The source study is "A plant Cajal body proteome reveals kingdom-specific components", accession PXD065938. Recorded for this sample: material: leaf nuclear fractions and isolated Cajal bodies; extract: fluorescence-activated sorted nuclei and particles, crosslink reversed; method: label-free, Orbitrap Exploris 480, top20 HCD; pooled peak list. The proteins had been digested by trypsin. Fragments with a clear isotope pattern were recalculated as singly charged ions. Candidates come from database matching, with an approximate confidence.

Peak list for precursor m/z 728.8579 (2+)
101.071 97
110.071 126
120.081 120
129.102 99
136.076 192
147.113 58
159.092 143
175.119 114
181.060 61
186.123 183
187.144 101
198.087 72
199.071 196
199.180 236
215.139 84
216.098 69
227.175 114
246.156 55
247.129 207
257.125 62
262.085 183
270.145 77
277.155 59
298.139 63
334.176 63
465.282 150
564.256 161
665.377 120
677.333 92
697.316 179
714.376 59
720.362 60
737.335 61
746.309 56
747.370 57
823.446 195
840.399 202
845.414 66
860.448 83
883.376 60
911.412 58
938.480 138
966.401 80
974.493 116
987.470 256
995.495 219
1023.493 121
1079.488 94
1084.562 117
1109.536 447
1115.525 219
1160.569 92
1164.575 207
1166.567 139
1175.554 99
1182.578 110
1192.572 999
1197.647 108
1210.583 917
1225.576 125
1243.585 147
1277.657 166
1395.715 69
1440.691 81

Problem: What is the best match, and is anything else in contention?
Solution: NVQQFYISC[Carbamidomethyl]AAR
Confidence: 0.90
Lower-ranked matches: none found

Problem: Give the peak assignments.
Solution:
987.470	y(8)
1115.525	y(9)
840.399	y(7)
136.076	imm(Y)
186.123	a(2)
564.256	y(5)
1243.585	y(10)
1225.576	y(10)-H2O
120.081	imm(F)
175.119	y(1)
101.071	imm(Q)
677.333	y(6)
246.156	y(2)

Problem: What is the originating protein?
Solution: RNA helicase (LOC104226652, A0A1U7WRX2, Nicotiana sylvestris), residues 244 to 255 (other genes whose proteins hold it: 1).

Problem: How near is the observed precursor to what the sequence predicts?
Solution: Calculated m/z 728.8537 implies an error of +5.7 ppm.

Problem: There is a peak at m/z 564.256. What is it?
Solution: What appears at m/z 564.256 is y(5), namely the last 5 residues (SCAAR), charge 1+.